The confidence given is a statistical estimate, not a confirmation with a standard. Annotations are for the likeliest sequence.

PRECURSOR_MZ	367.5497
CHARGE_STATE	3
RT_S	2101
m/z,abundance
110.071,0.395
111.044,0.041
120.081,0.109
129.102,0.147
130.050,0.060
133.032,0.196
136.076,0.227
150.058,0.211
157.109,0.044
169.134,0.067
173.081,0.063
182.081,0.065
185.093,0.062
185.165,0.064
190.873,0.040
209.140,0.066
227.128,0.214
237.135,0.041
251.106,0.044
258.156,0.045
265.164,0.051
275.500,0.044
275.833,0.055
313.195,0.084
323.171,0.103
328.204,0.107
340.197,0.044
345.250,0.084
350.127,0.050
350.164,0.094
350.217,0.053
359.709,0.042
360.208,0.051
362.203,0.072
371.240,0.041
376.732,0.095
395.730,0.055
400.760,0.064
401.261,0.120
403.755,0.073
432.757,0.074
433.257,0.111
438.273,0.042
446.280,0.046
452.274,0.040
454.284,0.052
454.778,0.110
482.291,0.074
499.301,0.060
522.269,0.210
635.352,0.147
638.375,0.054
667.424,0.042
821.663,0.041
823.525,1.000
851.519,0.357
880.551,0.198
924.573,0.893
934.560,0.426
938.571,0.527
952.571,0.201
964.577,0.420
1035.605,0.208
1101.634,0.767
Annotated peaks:
- 258.156: b2
- 328.204: b5(2+)
- 371.240: b3
- 376.732: b6(2+)
- 499.301: b4
- 638.375: b5-17
- 823.525: a7
- 851.519: b7
- 924.573: a8
- 934.560: b8-18
- 952.571: b8
Possible peptides:
- RTIQRPVTM-(amid): 90%
Modifications: amidation on the C-terminus
Formula: C46H85N17O12S
Precursor error: -1.1 ppm
Matched intensity: 34%
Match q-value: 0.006
Measured neutral mass: 1099.627 Da
Order taken from the database: R1-T2

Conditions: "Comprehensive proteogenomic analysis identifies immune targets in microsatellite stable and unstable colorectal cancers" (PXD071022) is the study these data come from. Organism of origin: Homo sapiens. The sample: material: primary tumor tissue (colon); clinical group: mucinous adenocarcinoma; extract: HLA class I peptides (W6/32 immunoprecipitation). These peptides were analyzed without prior protease digestion. The data come from Orbitrap Ascend.